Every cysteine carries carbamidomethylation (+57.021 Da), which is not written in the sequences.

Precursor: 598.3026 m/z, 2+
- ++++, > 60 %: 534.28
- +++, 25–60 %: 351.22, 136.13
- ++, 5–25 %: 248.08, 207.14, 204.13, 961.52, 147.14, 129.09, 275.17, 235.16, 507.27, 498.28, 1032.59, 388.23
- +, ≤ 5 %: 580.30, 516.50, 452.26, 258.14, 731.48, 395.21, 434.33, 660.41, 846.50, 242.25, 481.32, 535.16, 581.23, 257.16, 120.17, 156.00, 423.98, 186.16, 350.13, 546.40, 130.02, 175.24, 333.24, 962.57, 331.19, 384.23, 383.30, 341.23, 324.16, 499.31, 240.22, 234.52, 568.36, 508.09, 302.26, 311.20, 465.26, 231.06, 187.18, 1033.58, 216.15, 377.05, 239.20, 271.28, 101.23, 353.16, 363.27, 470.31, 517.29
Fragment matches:
147.14,y1 +K
275.17,y2 +K
388.23,y3 +I
546.40,y5 +GT
660.41,y6 +N
731.48,y7 +A
846.50,y8 +D
423.98,y8²⁺
961.52,y9 +D
481.32,y9²⁺
1032.59,y10 +A
235.16,b2 +YA
350.13,b3 +D
129.09,y1-H2O
257.16,y2-H2O
258.14,y2-NH3
207.14,a2
962.57,y9+i
1033.58,y10+i
Sequence: YADDANGTIKK
Probability correct: 99%
Modifications: none; Theoretical neutral mass: 1194.5881 Da; Mass error: +2.2 ppm; Residues the ladder does not order: G7-T8

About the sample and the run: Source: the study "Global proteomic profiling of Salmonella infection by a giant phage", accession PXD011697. This one is from Salmonella phage SPN3US. Recorded for this sample: material: cells; medium: M9CA medium with glucose. Proteolysis: trypsin. Source instrument: Orbitrap Fusion Lumos. Fragment masses are of low resolution, good to about 0.5 m/z.